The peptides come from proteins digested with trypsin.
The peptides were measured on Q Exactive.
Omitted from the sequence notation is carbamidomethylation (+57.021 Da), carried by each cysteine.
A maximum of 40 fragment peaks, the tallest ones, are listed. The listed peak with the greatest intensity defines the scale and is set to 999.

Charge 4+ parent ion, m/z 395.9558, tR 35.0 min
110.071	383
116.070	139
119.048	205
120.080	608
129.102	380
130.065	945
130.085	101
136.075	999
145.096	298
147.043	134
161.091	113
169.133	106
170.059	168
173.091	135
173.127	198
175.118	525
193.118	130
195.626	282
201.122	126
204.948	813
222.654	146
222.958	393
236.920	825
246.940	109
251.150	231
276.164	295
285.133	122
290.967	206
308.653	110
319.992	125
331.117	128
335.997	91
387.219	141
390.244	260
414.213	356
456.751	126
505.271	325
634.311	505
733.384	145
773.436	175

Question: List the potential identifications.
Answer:
1. YIHFVSTVEDSKR (99%)

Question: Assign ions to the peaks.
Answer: Imm-H (110.071); Imm-F (120.080); Imm-Y (136.075); y1 (175.118); y3++ (195.626); y5-H2O++ (308.653); y3 (390.244); b3 (414.213); y4 (505.271); y5 (634.311); y6 (733.384)

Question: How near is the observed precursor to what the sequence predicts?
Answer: The error is -3.4 ppm relative to the theoretical m/z of 395.9571.

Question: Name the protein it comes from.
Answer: Putative RNA-metabolising metallo-beta-lactamase (NITMOv2_0242, A0A0K2G6T0), residues 315 to 327.

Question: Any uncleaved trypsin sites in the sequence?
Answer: The missed-cleavage count is 1, with no cut after K12.